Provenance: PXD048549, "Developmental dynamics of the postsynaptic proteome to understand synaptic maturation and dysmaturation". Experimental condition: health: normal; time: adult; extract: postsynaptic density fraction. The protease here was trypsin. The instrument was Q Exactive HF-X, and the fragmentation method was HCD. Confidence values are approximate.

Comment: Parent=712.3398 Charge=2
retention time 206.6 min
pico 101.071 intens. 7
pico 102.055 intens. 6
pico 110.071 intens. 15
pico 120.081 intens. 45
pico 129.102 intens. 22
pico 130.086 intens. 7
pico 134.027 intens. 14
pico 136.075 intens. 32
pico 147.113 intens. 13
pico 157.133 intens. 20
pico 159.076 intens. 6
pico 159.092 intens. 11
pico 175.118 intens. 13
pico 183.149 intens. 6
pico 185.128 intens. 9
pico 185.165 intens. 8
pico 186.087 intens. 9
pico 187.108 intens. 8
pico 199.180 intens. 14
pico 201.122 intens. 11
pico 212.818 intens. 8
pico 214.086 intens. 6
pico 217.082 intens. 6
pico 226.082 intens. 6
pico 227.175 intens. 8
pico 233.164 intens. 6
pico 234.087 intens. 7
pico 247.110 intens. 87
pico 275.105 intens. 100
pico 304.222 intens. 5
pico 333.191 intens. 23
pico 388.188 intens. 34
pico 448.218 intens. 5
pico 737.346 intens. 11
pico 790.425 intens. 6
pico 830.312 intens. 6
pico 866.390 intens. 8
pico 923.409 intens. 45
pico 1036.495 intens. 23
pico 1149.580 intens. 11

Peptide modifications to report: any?
Yes, namely carboxymethylation on C1.

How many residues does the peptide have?
It has 12 residues.

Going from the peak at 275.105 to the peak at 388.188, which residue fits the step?
The gap is 113.083, which matches leucine or isoleucine (L/I), residue mass 113.084.

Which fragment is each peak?
- y1 +K, 147.113
- y2 +W, 333.191
- y3 +D, 448.218
- y6 +STT, 737.346
- y7 +E, 866.390
- y8 +G, 923.409
- y9 +L, 1036.495
- y10 +L, 1149.580
- b2 +C(cm)L, 275.105
- b3 +L, 388.188
- y1-H2O, 129.102
- y1-NH3, 130.086
- a1, 134.027
- a2, 247.110
- LL-CO internal, 199.180
- ES internal, 217.082
- LL internal, 227.175
- E immonium, 102.055
- W immonium, 159.092

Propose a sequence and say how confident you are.
C(cm)LLLGESTTDWK - confident, 99%

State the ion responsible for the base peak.
m/z: 275.105 | Ion: b2 | Description: the first 2 residues (CL), charge 1+

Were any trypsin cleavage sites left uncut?
Missed cleavages: none.